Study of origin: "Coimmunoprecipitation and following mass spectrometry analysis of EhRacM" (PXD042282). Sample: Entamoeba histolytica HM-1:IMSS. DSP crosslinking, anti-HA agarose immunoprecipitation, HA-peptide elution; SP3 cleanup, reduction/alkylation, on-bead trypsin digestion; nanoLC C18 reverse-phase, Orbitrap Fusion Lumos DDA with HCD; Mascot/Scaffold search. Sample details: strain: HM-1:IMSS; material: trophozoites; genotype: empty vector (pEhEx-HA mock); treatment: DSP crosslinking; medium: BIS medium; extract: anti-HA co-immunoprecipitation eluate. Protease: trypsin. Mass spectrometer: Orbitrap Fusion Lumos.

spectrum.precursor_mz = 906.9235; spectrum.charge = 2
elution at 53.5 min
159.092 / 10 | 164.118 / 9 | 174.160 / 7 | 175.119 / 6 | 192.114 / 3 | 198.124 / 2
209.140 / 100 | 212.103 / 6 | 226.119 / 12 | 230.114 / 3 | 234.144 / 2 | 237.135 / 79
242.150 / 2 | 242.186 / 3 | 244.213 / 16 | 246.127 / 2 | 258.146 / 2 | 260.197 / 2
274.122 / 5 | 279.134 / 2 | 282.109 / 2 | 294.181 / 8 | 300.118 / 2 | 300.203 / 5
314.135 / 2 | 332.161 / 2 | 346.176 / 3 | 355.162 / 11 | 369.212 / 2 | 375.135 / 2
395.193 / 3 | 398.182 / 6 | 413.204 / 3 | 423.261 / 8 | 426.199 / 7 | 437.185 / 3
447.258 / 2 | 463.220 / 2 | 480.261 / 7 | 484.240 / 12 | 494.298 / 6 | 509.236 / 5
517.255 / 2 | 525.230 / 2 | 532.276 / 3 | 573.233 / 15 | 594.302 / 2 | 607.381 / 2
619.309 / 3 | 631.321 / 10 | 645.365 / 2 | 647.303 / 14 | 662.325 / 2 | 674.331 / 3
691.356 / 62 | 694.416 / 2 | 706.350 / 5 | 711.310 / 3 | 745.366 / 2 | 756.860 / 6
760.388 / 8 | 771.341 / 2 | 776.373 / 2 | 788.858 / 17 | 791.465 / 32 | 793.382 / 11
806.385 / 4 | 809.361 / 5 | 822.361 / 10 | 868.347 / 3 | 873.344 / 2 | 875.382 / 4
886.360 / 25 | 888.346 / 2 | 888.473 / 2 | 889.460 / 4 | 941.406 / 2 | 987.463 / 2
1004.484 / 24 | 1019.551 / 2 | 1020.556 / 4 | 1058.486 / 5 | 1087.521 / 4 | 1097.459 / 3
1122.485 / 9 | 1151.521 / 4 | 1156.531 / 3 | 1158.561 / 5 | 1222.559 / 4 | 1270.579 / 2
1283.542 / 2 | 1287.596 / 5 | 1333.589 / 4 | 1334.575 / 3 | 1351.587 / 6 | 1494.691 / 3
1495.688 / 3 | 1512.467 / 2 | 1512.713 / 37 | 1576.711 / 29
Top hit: HVPQEAM(ox)PTDPNWFK 0.99
Modifications: oxidation on M7 | Chemical formula: C82H117N21O24S | Monoisotopic mass: 1811.8301 Da | Mass error: +1.3 ppm | Bonds covered: 10 of 14 | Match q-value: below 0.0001 | Protein match: Uncharacterized protein (EHI_050520, C4LTS5) | Residues: 43-57 | Organism: Entamoeba histolytica | Observed mass: 1811.832 Da | Stretches of unproven order: H1-V2, P3-Q4, P8-T9, F14-K15
Annotation:
* 209.14 = a2
* 237.14 = b2
* 691.36 = y5
* 1512.71 = y13-CH4SO
* 1576.71 = y13
* 1004.48 = y8
* 788.86 = y13++
* 573.23 = int. PQEAM(ox)
* 226.12 = int. PQ
* 355.16 = int. PQE
* 159.09 = immonium W
* 1122.49 = b10
* 294.18 = y2
* 426.20 = int. PQEA
* 480.26 = y3
* 756.86 = y13-CH4SO++
* 212.10 = int. PN
* 398.18 = int. PNW
* 1351.59 = y11
* 1287.60 = y11-CH4SO
* 1158.56 = y10-CH4SO
* 809.36 = b7
* 1058.49 = b10-CH4SO
* 1151.52 = y9
* 1222.56 = y10
* 1087.52 = y9-CH4SO
* 806.39 = y6
* 1333.59 = b12
* 711.31 = int. PTDPNW
* 674.33 = y5-NH3
* 1334.58 = y11-NH3
* 594.30 = y4
* 314.14 = int. PTD
* 745.37 = b7-CH4SO
* 198.12 = int. PQ-CO
* 525.23 = int. PTDPN
* 662.33 = b6
* 987.46 = y8-NH3